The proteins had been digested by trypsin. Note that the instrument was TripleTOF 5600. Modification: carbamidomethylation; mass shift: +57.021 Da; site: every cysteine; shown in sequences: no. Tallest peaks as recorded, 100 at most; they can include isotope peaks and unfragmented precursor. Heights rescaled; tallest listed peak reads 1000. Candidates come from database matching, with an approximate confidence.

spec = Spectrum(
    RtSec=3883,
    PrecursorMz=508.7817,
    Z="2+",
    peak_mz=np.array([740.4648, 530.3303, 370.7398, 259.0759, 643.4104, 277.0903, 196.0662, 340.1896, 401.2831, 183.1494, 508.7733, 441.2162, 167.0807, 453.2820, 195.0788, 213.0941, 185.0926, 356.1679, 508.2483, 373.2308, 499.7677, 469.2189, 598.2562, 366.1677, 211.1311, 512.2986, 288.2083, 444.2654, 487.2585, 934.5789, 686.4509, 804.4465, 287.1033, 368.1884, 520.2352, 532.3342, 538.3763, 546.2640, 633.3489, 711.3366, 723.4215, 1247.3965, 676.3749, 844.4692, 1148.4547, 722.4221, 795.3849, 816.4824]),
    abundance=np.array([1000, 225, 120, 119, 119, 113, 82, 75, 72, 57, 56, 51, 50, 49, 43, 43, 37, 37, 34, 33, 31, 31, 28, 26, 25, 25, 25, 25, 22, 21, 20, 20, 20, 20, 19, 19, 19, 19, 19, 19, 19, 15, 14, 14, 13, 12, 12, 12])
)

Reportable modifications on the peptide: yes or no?
Yes. Modification list: oxidation on M2.

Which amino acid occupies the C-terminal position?
The residue is arginine (R).

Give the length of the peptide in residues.
Length: 8 residues.

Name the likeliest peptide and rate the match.
  EM(ox)PIELLR - confident, 99%

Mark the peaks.
- 740.4648: y6
- 530.3303: y4
- 370.7398: y6(2+)
- 259.0759: b2-18
- 643.4104: y5
- 277.0903: b2
- 340.1896: int PIE
- 401.2831: y3
- 508.7733: prec(2+)
- 499.7677: prec-18(2+)
- 469.2189: b4-18
- 598.2562: b5-18
- 288.2083: y2
- 711.3366: b6-18

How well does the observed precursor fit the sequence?
Compared with the calculated m/z (508.7759), the error amounts to +11.4 ppm.